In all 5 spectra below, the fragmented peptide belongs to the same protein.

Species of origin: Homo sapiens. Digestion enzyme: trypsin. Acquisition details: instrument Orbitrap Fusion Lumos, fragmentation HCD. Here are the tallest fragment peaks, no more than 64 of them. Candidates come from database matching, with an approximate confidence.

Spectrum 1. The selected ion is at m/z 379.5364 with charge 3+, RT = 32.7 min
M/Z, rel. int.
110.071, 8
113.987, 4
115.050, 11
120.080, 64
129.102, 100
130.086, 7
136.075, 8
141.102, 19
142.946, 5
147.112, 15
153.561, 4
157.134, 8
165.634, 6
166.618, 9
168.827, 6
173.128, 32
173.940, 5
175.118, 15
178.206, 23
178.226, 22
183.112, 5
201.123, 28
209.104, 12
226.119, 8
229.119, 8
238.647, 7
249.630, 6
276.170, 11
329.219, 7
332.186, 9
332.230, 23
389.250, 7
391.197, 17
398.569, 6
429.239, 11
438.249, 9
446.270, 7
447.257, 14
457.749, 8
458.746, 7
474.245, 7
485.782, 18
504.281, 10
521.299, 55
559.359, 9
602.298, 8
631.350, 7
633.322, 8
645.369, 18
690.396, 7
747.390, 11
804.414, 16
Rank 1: FKDLEDK[+114.0429]K
Confidence: very high, 99%
Annotation: [(147.112, "y1+"), (389.250, "y2+"), (276.170, "b2+"), (391.197, "b3+"), (504.281, "b4+"), (633.322, "b5+"), (129.102, "y1-H2O+"), (130.086, "y1-NH3+"), (120.080, "imm F")]

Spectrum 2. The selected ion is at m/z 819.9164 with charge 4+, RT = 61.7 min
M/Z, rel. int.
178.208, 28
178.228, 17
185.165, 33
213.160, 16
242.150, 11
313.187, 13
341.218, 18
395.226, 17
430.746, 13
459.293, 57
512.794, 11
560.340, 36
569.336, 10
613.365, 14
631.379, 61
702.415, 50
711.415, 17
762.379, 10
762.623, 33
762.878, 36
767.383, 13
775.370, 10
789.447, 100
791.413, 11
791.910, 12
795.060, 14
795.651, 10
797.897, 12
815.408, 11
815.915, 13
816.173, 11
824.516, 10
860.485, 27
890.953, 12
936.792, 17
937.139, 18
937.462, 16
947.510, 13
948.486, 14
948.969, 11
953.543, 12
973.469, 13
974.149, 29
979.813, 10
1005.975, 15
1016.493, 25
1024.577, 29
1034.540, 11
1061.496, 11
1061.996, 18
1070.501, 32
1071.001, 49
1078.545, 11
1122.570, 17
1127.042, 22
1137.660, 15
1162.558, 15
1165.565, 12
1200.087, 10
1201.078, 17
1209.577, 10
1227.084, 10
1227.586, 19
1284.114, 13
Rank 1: VLQQK[+114.0429]LEAIEDDSVKETDSSSASAATPSKK
Confidence: very high, 99%
Annotation: [(459.293, "y4+"), (560.340, "y5+"), (631.379, "y6+"), (702.415, "y7+"), (789.447, "y8+"), (395.226, "y8++"), (860.485, "y9+"), (430.746, "y9++"), (947.510, "y10+"), (1034.540, "y11+"), (797.897, "y16++"), (890.953, "y18++"), (1005.975, "y20++"), (1070.501, "y21++"), (1127.042, "y22++"), (1162.558, "y23++"), (775.370, "y23+++"), (1227.084, "y24++"), (936.792, "y26+++"), (213.160, "b2+"), (341.218, "b3+"), (711.415, "b5+"), (953.543, "b7+"), (1024.577, "b8+"), (512.794, "b8++"), (1137.660, "b9+"), (569.336, "b9++"), (1078.545, "b18++"), (1165.565, "b20++"), (613.365, "y6-H2O+"), (1061.496, "y21-H2O++"), (1061.996, "y21-NH3++"), (1200.087, "b21-H2O++"), (185.165, "a2+"), (815.408, "p-H2O++++"), (242.150, "internal LQ"), (313.187, "internal PSK"), (1071.001, "y21++ isotope"), (1227.586, "y24++ isotope")]

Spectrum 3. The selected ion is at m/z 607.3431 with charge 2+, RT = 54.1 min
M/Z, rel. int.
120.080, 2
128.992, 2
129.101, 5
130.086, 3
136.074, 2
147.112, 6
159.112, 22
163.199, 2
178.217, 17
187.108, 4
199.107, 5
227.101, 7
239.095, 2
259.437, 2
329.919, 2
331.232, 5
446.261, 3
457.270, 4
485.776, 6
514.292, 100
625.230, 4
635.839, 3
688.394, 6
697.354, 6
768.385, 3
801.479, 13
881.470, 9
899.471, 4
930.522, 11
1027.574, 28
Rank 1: SVPELK[+114.0429]DALK
Confidence: very high, 99%
Annotation: [(147.112, "y1+"), (331.232, "y3+"), (446.261, "y4+"), (688.394, "y5+"), (801.479, "y6+"), (930.522, "y7+"), (1027.574, "y8+"), (514.292, "y8++"), (187.108, "b2+"), (129.101, "y1-H2O+"), (130.086, "y1-NH3+"), (159.112, "a2+"), (199.107, "internal PE-CO"), (227.101, "internal PE"), (768.385, "internal PELK[+114.0429]DA")]

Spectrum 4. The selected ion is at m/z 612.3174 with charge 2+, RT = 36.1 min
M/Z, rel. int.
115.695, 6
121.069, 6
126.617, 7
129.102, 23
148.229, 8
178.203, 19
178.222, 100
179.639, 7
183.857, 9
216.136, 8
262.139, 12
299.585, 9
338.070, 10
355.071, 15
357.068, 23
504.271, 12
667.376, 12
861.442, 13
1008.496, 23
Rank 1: SKFK[+114.0429]DLEDK
Confidence: very high, 99%
Annotation: [(262.139, "y2+"), (504.271, "y4+"), (861.442, "y6+"), (1008.496, "y7+"), (216.136, "b2+"), (129.102, "y1-H2O+")]

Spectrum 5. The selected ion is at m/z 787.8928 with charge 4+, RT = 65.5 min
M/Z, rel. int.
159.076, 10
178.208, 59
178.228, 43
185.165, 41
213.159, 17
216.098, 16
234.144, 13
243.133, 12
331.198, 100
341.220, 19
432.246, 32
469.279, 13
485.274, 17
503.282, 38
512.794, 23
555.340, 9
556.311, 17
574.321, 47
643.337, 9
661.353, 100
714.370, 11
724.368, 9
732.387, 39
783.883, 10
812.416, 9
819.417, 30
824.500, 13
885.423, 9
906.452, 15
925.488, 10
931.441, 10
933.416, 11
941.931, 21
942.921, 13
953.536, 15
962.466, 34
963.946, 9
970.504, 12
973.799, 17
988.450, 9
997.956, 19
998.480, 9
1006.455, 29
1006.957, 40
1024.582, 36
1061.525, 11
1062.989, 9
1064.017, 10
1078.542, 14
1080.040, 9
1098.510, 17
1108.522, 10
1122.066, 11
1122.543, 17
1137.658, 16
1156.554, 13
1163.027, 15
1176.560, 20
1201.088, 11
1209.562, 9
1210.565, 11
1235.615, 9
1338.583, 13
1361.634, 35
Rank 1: VLQQK[+114.0429]LEAIEDDSVKETDSSSASAATPSK
Confidence: very high, 99%
Annotation: [(234.144, "y2+"), (331.198, "y3+"), (432.246, "y4+"), (503.282, "y5+"), (574.321, "y6+"), (661.353, "y7+"), (732.387, "y8+"), (819.417, "y9+"), (906.452, "y10+"), (1108.522, "y12+"), (1209.562, "y13+"), (1338.583, "y14+"), (941.931, "y19++"), (1006.455, "y20++"), (1062.989, "y21++"), (1098.510, "y22++"), (1163.027, "y23++"), (213.159, "b2+"), (341.220, "b3+"), (469.279, "b4+"), (824.500, "b6+"), (953.536, "b7+"), (1024.582, "b8+"), (512.794, "b8++"), (1137.658, "b9+"), (970.504, "b16++"), (1078.542, "b18++"), (1122.066, "b19++"), (485.274, "y5-H2O+"), (556.311, "y6-H2O+"), (643.337, "y7-H2O+"), (714.370, "y8-H2O+"), (933.416, "y19-NH3++"), (997.956, "y20-NH3++"), (1210.565, "y24-H2O++"), (783.883, "b13-NH3++"), (1156.554, "b20-H2O++"), (1235.615, "b22-H2O++"), (185.165, "a2+"), (159.076, "internal SA"), (243.133, "internal LE"), (1006.957, "y20++ isotope")]

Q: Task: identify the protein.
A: Ubiquitin carboxyl-terminal hydrolase 14 (USP14, P54578).

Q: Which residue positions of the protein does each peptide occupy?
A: SVPELKDALK (125-134), VLQQKLEAIEDDSVKETDSSSASAATPSK (210-238), VLQQKLEAIEDDSVKETDSSSASAATPSKK (210-239), SKFKDLEDK (372-380), FKDLEDKK (374-381).

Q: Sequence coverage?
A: 50 of 494 residues covered (10%).